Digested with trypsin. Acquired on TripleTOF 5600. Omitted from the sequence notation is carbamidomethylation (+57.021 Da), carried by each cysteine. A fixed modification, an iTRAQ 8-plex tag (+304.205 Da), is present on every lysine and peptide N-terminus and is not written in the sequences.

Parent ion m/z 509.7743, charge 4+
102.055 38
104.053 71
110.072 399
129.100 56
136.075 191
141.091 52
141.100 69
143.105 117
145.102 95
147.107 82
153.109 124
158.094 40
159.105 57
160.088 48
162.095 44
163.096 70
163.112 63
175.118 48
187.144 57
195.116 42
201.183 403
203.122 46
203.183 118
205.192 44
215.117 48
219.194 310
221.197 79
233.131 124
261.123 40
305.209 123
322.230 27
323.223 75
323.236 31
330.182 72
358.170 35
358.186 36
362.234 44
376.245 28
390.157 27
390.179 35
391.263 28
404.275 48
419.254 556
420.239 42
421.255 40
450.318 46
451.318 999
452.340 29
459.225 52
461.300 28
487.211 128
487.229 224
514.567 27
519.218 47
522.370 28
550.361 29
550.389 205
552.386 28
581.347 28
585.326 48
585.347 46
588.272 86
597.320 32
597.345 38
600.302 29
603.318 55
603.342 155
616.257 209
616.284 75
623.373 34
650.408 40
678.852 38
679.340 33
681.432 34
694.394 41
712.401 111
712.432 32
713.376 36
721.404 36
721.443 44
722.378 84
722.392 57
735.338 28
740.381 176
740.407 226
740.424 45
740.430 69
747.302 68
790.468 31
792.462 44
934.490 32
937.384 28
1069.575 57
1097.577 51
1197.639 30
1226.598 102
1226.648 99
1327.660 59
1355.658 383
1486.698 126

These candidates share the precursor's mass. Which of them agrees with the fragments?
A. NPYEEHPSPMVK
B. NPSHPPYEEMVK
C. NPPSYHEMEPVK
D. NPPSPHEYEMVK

B, that is, NPSHPPYEEMVK. Number of matched b and y ions: 6 for A, 11 for B, 4 for C and 8 for D.

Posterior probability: 0.99
Marked peaks: imm. E (102.055) | imm. M (104.053) | imm. H (110.072) | imm. Y (136.075) | internal PY-CO (233.131) | internal PY (261.123) | a1 (391.263) | b1 (419.254) | y1 (451.318) | y2 (550.389) | b3-H2O (585.326) | b3 (603.342) | y3 (681.432) | b4-H2O (722.392) | b10-NH3^2 (735.338) | b4 (740.407) | internal PPYEEM (747.302) | y4-H2O (792.462) | b6 (934.490) | a7 (1069.575) | b7 (1097.577) | b8 (1226.598) | a9 (1327.660) | b9 (1355.658) | b10 (1486.698)